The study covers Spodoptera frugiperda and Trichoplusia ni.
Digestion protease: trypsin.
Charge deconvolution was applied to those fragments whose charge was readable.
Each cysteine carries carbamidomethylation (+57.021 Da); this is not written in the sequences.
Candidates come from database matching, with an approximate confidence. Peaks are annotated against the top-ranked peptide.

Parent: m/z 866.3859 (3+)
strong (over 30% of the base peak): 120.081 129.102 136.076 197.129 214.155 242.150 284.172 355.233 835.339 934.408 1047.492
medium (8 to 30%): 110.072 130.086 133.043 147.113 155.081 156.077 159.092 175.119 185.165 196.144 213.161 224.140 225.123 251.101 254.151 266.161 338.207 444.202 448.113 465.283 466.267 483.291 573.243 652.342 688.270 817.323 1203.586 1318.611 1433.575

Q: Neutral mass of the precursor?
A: Neutral mass = 3 × (m/z − 1.00728) = 2596.136 Da.

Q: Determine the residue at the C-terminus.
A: K, lysine.

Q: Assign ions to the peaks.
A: y(1) 147.113 | y(2) 284.172 | y(3) 444.202 | y(4) 573.243 | y(5) 688.270 | y(6) 835.339 | y(7) 934.408 | y(8) 1047.492 | y(10) 1203.586 | y(11) 1318.611 | b(2) 242.150 | b(3) 355.233 | b(4) 483.291 | y(1)-H2O 129.102 | y(1)-NH3 130.086 | y(2)-H2O 266.161 | y(6)-H2O 817.323 | b(2)-H2O 224.140 | b(2)-NH3 225.123 | b(3)-NH3 338.207 | b(4)-H2O 465.283 | b(4)-NH3 466.267 | b(5)-NH3 652.342 | b(12)-H2O 1433.575 | a(2) 214.155 | internal-VI-CO 185.165 | internal-VI 213.161 | internal-CGDD 448.113 | imm H 110.072 | imm F 120.081 | imm C(cam) 133.043 | imm Y 136.076 | imm W 159.092

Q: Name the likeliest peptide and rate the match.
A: QLLQWCGDDYDGVIVFDECHK
Probability: 99%

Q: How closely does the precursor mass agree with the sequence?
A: The m/z calculates to 866.3860, so the error is -0.1 ppm.

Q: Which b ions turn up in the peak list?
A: b2, b3 and b4.

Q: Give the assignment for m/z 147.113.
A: At m/z 147.113: y(1), corresponding to the last residue (K), charge 1+.